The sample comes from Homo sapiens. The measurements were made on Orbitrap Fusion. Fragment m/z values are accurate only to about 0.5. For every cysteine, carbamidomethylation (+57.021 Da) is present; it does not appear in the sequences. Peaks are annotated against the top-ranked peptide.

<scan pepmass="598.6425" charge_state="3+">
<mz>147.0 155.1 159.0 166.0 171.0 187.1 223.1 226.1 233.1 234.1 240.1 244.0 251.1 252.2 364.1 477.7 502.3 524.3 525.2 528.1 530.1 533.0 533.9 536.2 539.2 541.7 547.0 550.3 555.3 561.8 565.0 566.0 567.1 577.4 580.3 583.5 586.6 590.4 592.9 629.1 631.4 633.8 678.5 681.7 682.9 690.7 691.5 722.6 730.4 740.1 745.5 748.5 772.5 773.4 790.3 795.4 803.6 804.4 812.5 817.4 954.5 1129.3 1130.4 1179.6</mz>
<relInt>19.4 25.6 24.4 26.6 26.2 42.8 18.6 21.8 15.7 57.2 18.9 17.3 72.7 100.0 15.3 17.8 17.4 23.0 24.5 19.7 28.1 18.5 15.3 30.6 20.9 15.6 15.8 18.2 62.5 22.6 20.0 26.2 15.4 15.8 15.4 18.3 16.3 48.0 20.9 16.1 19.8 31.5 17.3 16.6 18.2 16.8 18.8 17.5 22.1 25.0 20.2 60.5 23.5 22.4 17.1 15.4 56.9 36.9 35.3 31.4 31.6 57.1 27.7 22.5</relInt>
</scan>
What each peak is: 155.1 is y(1) | 171.0 is b(2) | 234.1 is y(2)-H2O | 252.2 is y(2) | 477.7 is y(8)(2+) | 502.3 is y(4) | 528.1 is b(5) | 533.0 is b(10)(2+) or y(9)-H2O(2+) | 541.7 is y(9)(2+) | 590.4 is y(10)(2+) | 592.9 is precursor-H2O(3+) | 631.4 is y(5) | 633.8 is y(11)(2+) | 690.7 is y(12)(2+) | 730.4 is y(6) | 748.5 is y(13)(2+) | 812.5 is y(14)(2+) | 817.4 is y(7) | 954.5 is y(8) | 1179.6 is y(10)
Best hit: GIQDNSPQHSVENK(+8)PK(+8), 99%
Calculated monoisotopic mass: 1792.9039 Da
Bonds covered: 13 of 15
Precursor neutral mass: 1792.906 Da
Residues the ladder does not order: G1-I2, N13-K14